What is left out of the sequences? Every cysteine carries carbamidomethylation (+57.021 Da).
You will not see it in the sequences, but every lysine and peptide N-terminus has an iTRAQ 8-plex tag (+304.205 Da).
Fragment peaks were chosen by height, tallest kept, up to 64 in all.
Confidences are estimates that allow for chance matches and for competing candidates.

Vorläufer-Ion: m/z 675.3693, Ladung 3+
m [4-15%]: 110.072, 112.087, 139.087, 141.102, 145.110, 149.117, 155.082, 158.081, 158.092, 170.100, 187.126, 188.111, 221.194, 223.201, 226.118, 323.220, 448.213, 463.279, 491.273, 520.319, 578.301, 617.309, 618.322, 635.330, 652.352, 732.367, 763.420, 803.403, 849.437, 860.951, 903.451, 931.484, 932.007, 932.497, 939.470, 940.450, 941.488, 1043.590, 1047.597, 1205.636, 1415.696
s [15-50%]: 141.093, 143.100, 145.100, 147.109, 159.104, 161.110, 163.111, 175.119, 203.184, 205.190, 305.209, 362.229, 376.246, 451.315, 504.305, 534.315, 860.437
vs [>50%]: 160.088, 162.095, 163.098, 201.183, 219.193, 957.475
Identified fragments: y1 = 175.119, y4 = 448.213, y6 = 618.322, y7 = 732.367, y8 = 803.403, y9 = 860.437, y10 = 957.475, b1 = 362.229, b2 = 491.273, b3 = 578.301, b4 = 635.330, b5^2 = 534.315, y1-NH3 = 158.092, y10-H2O = 939.470, y10-NH3 = 940.450, b4-H2O = 617.309, a2 = 463.279, int PGA = 226.118, imm. R-NH3 = 112.087
Candidates, best first:
1) GESGKPGANGLSGER | 99%
Calculated monoisotopic mass: 2023.0908 Da
Error: -2.3 ppm
Intensity explained: 23%
Cleavages seen: 11 of 14
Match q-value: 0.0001
Protein's organism: Homo sapiens
Precursor neutral mass: 2023.086 Da
Residues whose order the peaks leave open: G10-L11, S12-E14

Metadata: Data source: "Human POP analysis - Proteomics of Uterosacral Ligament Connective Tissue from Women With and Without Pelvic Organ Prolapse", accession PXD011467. The sample was sourced from Homo sapiens. Conditions of this sample: material: uterosacral ligament connective tissue. The proteins underwent trypsin digestion. What were the spectra measured on? Q Exactive.